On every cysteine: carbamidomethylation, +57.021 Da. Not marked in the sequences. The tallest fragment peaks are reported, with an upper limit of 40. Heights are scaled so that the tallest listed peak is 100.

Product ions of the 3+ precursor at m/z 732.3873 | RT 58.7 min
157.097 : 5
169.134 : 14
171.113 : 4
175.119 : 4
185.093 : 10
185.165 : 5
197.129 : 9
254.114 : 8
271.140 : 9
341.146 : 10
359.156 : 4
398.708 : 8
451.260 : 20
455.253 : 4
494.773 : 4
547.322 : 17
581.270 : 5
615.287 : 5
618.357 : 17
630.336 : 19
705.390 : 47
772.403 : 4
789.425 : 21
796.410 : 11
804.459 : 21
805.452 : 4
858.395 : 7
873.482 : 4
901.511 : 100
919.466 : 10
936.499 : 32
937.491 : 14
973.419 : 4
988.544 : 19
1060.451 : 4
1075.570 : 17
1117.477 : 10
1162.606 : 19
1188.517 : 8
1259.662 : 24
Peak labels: y1 +R 175.119, y5 547.322, y6 +A 618.357, y7 +S 705.390, y8 +V 804.459, y9 +P 901.511, y9++ 451.260, y10 +S 988.544, y10++ 494.773, y11 +S 1075.570, y12 +S 1162.606, y13 +P 1259.662, y13++ 630.336, y16++ +ANF 796.410, b6 789.425, b7 +F 936.499, b6-NH3 772.403, b7-NH3 919.466, internal-PS-CO 157.097, internal-PV-CO 169.134, internal-PS 185.093, internal-PV 197.129, internal-PSSS 359.156
Leading candidate: LK[GG]TFANFPSSSPVSASTLAR
Posterior probability: 99%
Error: +0.8 ppm
Bonds covered: 12 of 19
Neutral mass: 2194.140 Da
Order not shown by the fragments: L1-F4, A5-N6, S16-A19

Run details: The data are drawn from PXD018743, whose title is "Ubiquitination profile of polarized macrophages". In terms of species, the sample is from Mus musculus. Sample conditions: material: macrophages; treatment: vehicle (PBS); extract: K-ε-GG ubiquitin remnant peptide enrichment. Proteolytic enzyme: trypsin. Peptides were fragmented with HCD and the spectra were recorded on Q Exactive.